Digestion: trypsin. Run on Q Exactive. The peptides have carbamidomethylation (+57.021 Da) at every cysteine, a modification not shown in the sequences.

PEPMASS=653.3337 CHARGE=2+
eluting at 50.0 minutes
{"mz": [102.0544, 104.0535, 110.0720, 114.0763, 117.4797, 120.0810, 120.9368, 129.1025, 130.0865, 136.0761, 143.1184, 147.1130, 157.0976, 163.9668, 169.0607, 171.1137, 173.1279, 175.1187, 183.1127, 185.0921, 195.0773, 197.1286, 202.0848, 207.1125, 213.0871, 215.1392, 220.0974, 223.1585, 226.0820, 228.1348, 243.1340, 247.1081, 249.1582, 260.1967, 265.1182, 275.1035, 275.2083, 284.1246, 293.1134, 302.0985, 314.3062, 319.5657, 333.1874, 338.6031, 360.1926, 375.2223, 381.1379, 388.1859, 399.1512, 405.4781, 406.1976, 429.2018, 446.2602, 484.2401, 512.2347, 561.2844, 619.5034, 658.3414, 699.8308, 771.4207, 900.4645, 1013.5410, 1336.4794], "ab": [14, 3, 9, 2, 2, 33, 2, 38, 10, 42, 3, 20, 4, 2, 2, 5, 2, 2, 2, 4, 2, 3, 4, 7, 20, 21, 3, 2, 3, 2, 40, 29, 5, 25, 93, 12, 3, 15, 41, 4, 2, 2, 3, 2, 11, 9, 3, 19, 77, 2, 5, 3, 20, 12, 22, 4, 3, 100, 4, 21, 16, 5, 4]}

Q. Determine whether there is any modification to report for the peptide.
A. Nope.

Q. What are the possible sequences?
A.
  EYIEIPDADLK 0.99

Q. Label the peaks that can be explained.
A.
ion	m/z
a1	102.0544
y1-H2O	129.1025
y1-NH3	130.0865
imm(Y)	136.0761
y1	147.1130
PD-CO internal	185.0921
PD internal	213.0871
IE-CO internal	215.1392
IE internal	243.1340
y2	260.1967
a2	265.1182
b2-H2O	275.1035
PDA internal	284.1246
b2	293.1134
DAD internal	302.0985
y3	375.2223
b3-H2O	388.1859
PDAD internal	399.1512
b3	406.1976
y4	446.2602
PDADL internal	512.2347
y5	561.2844
y6	658.3414
y7	771.4207
y8	900.4645
y9	1013.5410

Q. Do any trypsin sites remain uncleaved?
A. Count: 0.